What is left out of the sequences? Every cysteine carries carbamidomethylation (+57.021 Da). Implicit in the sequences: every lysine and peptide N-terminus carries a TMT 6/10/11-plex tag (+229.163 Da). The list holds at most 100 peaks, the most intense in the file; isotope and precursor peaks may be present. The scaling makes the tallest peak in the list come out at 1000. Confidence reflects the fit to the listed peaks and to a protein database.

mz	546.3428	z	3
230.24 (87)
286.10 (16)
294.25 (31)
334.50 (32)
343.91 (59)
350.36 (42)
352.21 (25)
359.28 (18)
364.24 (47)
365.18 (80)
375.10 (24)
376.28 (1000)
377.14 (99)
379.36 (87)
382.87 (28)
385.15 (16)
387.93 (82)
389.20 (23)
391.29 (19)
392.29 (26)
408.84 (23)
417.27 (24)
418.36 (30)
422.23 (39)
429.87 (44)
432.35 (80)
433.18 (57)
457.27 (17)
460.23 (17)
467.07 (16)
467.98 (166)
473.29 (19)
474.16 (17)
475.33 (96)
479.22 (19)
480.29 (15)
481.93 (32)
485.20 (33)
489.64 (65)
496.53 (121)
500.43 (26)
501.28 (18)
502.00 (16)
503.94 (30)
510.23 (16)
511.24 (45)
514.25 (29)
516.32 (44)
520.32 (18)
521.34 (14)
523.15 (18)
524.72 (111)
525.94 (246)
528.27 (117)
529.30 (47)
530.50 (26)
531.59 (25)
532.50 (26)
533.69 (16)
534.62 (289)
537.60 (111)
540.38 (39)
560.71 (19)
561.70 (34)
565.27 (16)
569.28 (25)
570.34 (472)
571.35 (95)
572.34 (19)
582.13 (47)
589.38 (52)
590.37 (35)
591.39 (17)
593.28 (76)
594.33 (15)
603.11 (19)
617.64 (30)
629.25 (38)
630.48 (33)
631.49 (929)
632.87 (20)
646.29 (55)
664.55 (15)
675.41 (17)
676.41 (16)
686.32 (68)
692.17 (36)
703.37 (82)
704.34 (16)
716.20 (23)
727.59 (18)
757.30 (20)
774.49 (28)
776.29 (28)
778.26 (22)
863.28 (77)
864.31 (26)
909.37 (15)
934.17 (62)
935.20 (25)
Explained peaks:
376.28: y1
475.33: y2
589.38: y3
646.29: y4
703.37: y5
774.49: y6
387.93: y6²⁺
534.62: y9²⁺
570.34: b3
432.35: b6²⁺
467.98: b7²⁺
496.53: b8²⁺
524.72: b9²⁺
631.49: b11²⁺
377.14: y1 iso1
704.34: y5 iso1
ID: NLIPPVAGGNVK
Chance of being right: 0.99
Chemical formula: C69[13C]8H131N17[15N]2O19 | Calculated mass: 1636.0078 Da | Explained intensity: 55% | Cleavages seen: 7 of 11 | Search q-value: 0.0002 | Stretches of unproven order: N1-I3, P4-V6

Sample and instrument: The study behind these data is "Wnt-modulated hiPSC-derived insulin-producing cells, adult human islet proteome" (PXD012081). The sample originates from Homo sapiens. Sample conditions: run type: fraction series; material: hiPSC-derived pancreatic endocrine cells and adult pancreatic islets (mixed in TMT pool); extract: basic pH reversed-phase peptide fraction. The peptides result from digestion with trypsin. Instrument = Orbitrap Fusion; fragmentation = CID. Fragment m/z values are accurate only to about 0.5.